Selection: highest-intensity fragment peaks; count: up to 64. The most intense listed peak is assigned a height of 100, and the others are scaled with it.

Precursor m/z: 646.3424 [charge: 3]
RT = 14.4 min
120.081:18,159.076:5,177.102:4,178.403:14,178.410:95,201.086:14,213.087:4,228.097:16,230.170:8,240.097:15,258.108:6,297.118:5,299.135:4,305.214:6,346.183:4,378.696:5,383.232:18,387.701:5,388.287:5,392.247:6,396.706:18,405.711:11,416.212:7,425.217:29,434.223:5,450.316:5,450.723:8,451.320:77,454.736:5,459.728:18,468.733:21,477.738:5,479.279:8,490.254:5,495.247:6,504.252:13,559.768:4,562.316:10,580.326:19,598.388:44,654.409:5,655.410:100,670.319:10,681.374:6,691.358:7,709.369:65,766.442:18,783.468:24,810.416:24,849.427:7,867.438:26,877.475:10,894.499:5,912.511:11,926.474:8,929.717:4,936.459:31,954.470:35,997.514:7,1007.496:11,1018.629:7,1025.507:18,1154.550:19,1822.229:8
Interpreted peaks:
451.320 y1 +K(tmtpro)
598.388 y2 +F
655.410 y3 +G
783.468 y4 +Q
912.511 y5 +E
392.247 b1 +(tmtpro)-S
479.279 b2 +S
580.326 b3 +T
709.369 b4 +E
810.416 b5 +T
867.438 b6 +G
954.470 b7 +S
1025.507 b8 +A
1154.550 b9 +E
766.442 y4-NH3
894.499 y5-H2O
562.316 b3-H2O
691.358 b4-H2O
849.427 b6-H2O
936.459 b7-H2O
1007.496 b8-H2O
681.374 a4
926.474 a7
997.514 a8
159.076 int TG
201.086 int AE
240.097 int EQ-H2O
258.108 int EQ
120.081 imm(F)
305.214 whole tag
Possible sequences:
  (tmtpro)-SSTETGSAEQGFK(tmtpro), probability 0.99
Elemental formula: C70[13C]14H135N17[15N]4O30; Precursor mass error: +1.0 ppm; Explained intensity: 62%; Backbone bonds with an ion: 12 of 12; Termini: one end was not made by the enzyme; Residues whose order the peaks leave open: none

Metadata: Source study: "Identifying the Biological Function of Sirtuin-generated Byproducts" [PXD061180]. The sample under study is from Homo sapiens. Experimental condition: strain: HCT116; material: cell lysate; extract: soluble fraction after 48-58 °C heat gradient; multiplexed treatments: water control, O-acetyl-ADP-ribose, ADP-ribose, nicotinamide, NAD, AMP (1 mM each). Enzyme used for proteolysis: trypsin. Fragmentation: HCD; instrument: Orbitrap Fusion Lumos.